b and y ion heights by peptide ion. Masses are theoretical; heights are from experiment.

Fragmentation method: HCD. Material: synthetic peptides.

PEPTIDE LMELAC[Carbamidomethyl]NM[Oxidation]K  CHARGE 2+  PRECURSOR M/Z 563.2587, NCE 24
881.386 100.0 (y7)
639.259 47.5 (y5)
245.132 42.2 (b2)
752.343 39.4 (y6)
374.174 34.0 (b3)
568.222 25.0 (y4)
506.717 14.0 (y8^2)
1012.426 12.4 (y8)
487.258 7.7 (b4)
408.191 7.6 (y3)
441.196 5.4 (y7^2)
558.296 3.9 (b5)
320.133 2.6 (y5^2)
147.113 2.0 (y1)
718.326 1.8 (b6)
294.148 1.8 (y2)

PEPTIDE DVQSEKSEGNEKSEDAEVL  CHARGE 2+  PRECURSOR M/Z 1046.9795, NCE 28
981.432 100.0 (b18^2)
931.898 95.7 (b17^2)
831.858 60.7 (b15^2)
343.161 37.7 (b3)
774.345 29.9 (b14^2)
774.363 29.9 (b7)
903.405 21.8 (b8)
867.377 19.6 (b16^2)
215.103 19.5 (b2)
989.466 14.5 (y18^2)
430.193 13.3 (b4)
1203.512 11.7 (b11)
939.932 11.3 (y17^2)
559.236 11.3 (b5)
890.447 9.8 (y8)
875.903 9.7 (y16^2)
1074.470 9.0 (b10)
1331.607 8.6 (b12)
231.170 7.8 (y2)
1190.554 6.8 (y11)
660.302 6.7 (y12^2)
1406.628 6.4 (y13)
767.865 5.8 (y14^2)
709.823 4.6 (b13^2)
687.331 4.2 (b6)
431.250 2.8 (y4)
1534.723 2.6 (y14)

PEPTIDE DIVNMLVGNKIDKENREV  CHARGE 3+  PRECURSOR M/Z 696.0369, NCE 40
229.118 100.0 (b2)
774.410 67.2 (y6)
889.437 53.2 (y7)
1002.521 44.4 (y8)
517.273 35.3 (y4)
1301.681 34.0 (y11)
646.315 27.6 (y5)
651.344 26.4 (y11^2)
700.878 21.2 (y12^2)
1130.616 16.4 (y9)
118.086 13.4 (y1)
328.187 13.4 (b3)
757.420 13.0 (y13^2)
442.230 6.9 (b4)

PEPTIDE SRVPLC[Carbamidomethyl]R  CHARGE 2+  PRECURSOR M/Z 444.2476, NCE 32
545.286 100.0 (y4)
644.355 54.2 (y5)
175.119 50.1 (y1)
553.346 40.4 (b5)
244.140 26.2 (b2)
343.209 16.4 (b3)
273.147 16.3 (y4^2)
713.376 12.3 (b6)
400.732 5.5 (y6^2)
448.234 5.3 (y3)
335.150 4.5 (y2)
220.634 4.0 (b4^2)
322.681 4.0 (y5^2)